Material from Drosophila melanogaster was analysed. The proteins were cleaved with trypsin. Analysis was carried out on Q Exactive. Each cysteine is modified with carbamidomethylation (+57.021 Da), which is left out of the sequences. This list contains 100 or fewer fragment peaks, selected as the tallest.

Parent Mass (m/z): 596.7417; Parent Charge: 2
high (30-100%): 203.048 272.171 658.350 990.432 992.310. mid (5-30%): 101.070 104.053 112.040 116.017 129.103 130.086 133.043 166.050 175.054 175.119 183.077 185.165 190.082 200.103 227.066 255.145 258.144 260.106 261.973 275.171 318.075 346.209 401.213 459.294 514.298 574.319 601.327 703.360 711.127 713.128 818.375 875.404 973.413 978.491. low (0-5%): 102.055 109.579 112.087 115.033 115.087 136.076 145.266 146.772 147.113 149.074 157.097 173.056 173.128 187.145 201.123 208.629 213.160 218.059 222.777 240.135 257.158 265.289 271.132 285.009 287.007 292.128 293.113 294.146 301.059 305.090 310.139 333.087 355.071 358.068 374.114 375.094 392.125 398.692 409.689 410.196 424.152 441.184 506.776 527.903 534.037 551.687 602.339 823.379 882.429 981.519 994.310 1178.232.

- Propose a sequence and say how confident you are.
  {"[+42.0106]-CDGCGSLEPR": 0.99}

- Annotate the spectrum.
  y(1) = 175.119, y(2) = 272.171, y(3) = 401.213, y(4) = 514.298, y(5) = 601.327, y(6) = 658.350, y(7) = 818.375, y(7)^2 = 409.689, y(8) = 875.404, y(9) = 990.432, b(1) = 203.048, b(2) = 318.075, b(3) = 375.094, y(2)-17 = 255.145, y(9)-17 = 973.413, a(1) = 175.054, int. DG = 173.056, int. SL-28 = 173.128, int. SL = 201.123, int. GC = 218.059, int. GSL-18 = 240.135, int. GSL = 258.144, int. CGS = 305.090, int. DGC = 333.087, immonium E = 102.055, immonium R-17 = 112.087, immonium C(cam) = 133.043

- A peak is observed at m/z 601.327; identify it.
  You are looking at y(5) at m/z 601.327, which corresponds to the last 5 residues (SLEPR), charge 1+.

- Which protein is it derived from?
  Uncharacterized protein, isoform E (anon-WO0140519.32, Q8IPJ1), residues 2 to 11; the same sequence is also encoded elsewhere (other genes: 1).

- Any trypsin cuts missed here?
  Missed cleavages: none.

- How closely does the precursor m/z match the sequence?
  The computed m/z is 596.7397; the error is therefore +3.3 ppm.